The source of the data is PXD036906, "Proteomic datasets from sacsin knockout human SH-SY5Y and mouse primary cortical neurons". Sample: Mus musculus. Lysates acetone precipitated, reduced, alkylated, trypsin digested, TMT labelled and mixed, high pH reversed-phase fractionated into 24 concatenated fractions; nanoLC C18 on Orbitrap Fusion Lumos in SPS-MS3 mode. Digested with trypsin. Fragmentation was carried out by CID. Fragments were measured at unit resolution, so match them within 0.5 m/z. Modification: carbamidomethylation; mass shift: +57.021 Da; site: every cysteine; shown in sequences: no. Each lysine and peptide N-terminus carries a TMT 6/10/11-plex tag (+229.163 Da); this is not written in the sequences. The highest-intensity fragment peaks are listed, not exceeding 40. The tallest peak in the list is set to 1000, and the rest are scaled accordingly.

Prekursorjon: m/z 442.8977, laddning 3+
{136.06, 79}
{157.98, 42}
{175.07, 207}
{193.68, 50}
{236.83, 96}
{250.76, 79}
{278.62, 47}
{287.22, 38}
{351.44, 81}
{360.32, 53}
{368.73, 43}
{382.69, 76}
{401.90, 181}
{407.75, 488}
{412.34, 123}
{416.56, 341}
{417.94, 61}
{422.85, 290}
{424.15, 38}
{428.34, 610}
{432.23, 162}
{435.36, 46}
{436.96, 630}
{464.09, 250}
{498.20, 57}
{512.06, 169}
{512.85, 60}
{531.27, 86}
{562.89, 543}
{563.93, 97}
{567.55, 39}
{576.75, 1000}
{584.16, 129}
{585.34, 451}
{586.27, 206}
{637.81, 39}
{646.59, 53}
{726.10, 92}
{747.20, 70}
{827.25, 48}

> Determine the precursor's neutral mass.
Mass (neutral) 1325.671 Da, computed as (m/z − 1.00728) × 3.

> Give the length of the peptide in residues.
It contains 8 residues.

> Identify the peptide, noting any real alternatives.
RNTYVCER, 0.99

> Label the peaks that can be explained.
175.07 is y1, 464.09 is y3, 562.89 is y4, 726.10 is y5, 827.25 is y6, 193.68 is b1^2, 250.76 is b2^2, 382.69 is b4^2, 432.23 is b5^2, 512.06 is b6^2, 576.75 is b7^2, 157.98 is y1-NH3, 584.16 is b3-NH3, 436.96 is p-H2O^3, 136.06 is Imm-Y, 563.93 is y4 M+1

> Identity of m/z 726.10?
The ion y5 gives the peak at m/z 726.10; it corresponds to the last 5 residues (YVCER), charge 1+.

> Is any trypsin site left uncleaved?
1, after R1.